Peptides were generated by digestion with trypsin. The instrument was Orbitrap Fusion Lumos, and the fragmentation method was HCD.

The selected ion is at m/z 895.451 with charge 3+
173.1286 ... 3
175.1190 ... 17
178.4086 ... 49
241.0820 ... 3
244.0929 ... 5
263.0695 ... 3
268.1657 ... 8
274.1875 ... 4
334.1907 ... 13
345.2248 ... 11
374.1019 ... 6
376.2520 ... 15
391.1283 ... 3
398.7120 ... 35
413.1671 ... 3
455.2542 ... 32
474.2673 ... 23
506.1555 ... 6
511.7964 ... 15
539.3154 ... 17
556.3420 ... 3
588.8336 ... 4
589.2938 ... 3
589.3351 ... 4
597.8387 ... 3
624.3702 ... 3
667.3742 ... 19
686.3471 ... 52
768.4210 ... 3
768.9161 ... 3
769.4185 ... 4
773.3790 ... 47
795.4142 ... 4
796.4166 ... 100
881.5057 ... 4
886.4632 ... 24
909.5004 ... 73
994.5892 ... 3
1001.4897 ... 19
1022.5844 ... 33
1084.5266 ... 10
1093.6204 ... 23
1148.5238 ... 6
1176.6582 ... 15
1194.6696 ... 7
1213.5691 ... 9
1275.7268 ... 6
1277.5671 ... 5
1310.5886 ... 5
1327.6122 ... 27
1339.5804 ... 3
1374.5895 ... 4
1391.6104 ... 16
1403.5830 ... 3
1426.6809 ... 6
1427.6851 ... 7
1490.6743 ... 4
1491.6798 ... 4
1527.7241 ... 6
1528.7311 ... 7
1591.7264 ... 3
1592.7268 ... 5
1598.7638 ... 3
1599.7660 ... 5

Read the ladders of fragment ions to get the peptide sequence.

In neutral form, the 3+ precursor at m/z 895.451 has a mass of 2683.331 Da.

From the C-terminus, the y series, with water plus one proton (19.018) as its origin:
y1 175.1190: +156.1012 = R
y2 274.1875: +99.0685 = V
y3 345.2248: +71.0373 = A
y4 474.2673: +129.0425 = E
y5 589.2938: +115.0265 = D
y6 686.3471: +97.0533 = P
y7 773.3790: +87.0319 = S
y8 886.4632: +113.0842 = L/I
y9 1001.4897: +115.0265 = D
y10 1148.5238: +147.0341 = M(+15.99)
y11 1277.5671: +129.0433 = E
y12 1391.6104: +114.0433 = N
y13 1490.6743: +99.0639 = V
y14 1591.7264: +101.0521 = T
What is left from the last y ion to MH+: 1092.61 = a gap that this step does not resolve

From a start of one proton (1.007), the b ions read from the N-terminal end:
b1 376.2520: +375.2447 = A with the terminal +304.21
b2 539.3154: +163.0634 = Y
b3 667.3742: +128.0588 = Q
b4 796.4166: +129.0424 = E
b5 909.5004: +113.0838 = L/I
b6 1022.5844: +113.0840 = L/I
b7 1093.6204: +71.0360 = A
b8 1194.6696: +101.0492 = T

The matched peptide is (tmtpro)-AYQELLATVNEM(ox)DISPDEAVR, calculated mass 2683.334 Da. The ladders do not distinguish L from I.

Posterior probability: 99%
Interpreted peaks:
175.12: y1+
244.09: int NE
263.07: int M(ox)D
274.19: y2+
345.22: y3+
376.25: b1+
391.13: int NEM(ox)
413.17: int PDEA
474.27: y4+
506.16: int NEM(ox)D
539.32: b2+
589.29: y5+
667.37: b3+
686.35: y6+
768.42: a4+
773.38: y7+
796.42: b4+
881.51: a5+
886.46: y8+
909.50: b5+
994.59: a6+
1001.49: y9+
1022.58: b6+
1084.53: y10-CH4SO+
1093.62: b7+
1148.52: y10+
1176.66: b8-H2O+
1194.67: b8+
1213.57: y11-CH4SO+
1275.73: b9-H2O+
1277.57: y11+
1327.61: y12-CH4SO+
1374.59: y12-NH3+
1391.61: y12+
1426.68: y13-CH4SO+
1427.69: y13-CH4SO+ iso1
1490.67: y13+
1491.68: y13+ iso1
1527.72: y14-CH4SO+
1528.73: y14-CH4SO+ iso1
1591.73: y14+
1592.73: y14+ iso1
1598.76: y15-CH4SO+
1599.77: y15-CH4SO+ iso1